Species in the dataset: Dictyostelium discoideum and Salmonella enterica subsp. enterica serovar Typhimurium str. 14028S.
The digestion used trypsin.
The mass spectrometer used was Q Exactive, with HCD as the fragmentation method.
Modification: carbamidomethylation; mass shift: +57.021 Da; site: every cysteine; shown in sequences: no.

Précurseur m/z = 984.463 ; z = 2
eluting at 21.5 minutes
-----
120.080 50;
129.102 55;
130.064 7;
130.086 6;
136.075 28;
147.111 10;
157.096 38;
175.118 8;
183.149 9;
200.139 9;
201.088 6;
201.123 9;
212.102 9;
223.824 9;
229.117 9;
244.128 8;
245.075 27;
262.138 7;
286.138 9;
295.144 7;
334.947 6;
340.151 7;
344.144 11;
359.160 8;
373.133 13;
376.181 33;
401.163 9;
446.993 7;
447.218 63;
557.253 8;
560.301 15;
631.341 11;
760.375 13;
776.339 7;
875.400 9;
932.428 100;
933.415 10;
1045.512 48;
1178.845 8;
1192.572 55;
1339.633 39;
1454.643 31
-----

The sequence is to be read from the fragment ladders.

Precursor (2+) at m/z 984.463: neutral mass 1966.911 Da.

y ladder from the C-terminus, baseline water + proton = 19.018:
y1 147.111: +128.093 = K
y2 262.138: +115.027 = maybe D
y3 376.181: +114.043 = N
y4 447.218: +71.037 = A
y5 560.301: +113.083 = L/I
y6 631.341: +71.040 = A
y7 760.375: +129.034 = E
y8 875.400: +115.025 = D
y9 932.428: +57.028 = G
y10 1045.512: +113.084 = L/I
y11 1192.572: +147.060 = F
y12 1339.633: +147.061 = F
Mass difference, last y ion to MH+: 628.29 = a gap, left open

The b ladder begins at 1.007 (a proton) and is read from the N-terminus:
b ion 157.096: +156.089 = a gap that could be R, or G + V
b ion 286.138: +129.042 = E
b ion 401.163: +115.025 = D
b ion 776.339: +375.176 = a gap, left open

Across the two ladders, b 401.163 to the complement of y 1339.633: 228.13 = a gap that could be D + L/I, or E + V

That gives [gap 156.089]ED[gap 228.13]FFLGDEALAN[gap 115.027]K; these steps do not settle the rest. L = Leu or Ile.

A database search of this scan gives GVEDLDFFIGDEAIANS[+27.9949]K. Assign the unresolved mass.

- GV: calculated 156.090, observed 156.089
- LD: calculated 228.111, observed 228.13
- S[+27.9949]: calculated 115.027, observed 115.027
Its calculated mass is 1966.916 Da, and the precursor gives 1966.911.

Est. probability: 90%
Peak annotations:
m/z 120.080: imm(F)
m/z 129.102: a(2)
m/z 130.086: y(1)-NH3
m/z 147.111: y(1)
m/z 157.096: b(2)
m/z 201.088: EA internal
m/z 201.123: VE-CO internal
m/z 229.117: VE internal
m/z 244.128: y(2)-H2O
m/z 245.075: ED internal
m/z 262.138: y(2)
m/z 286.138: b(3)
m/z 295.144: FF internal
m/z 344.144: VED internal
m/z 373.133: GDEA internal
m/z 376.181: y(3)
m/z 401.163: b(4)
m/z 447.218: y(4)
m/z 560.301: y(5)
m/z 631.341: y(6)
m/z 760.375: y(7)
m/z 776.339: b(7)
m/z 875.400: y(8)
m/z 932.428: y(9)
m/z 1045.512: y(10)
m/z 1192.572: y(11)
m/z 1339.633: y(12)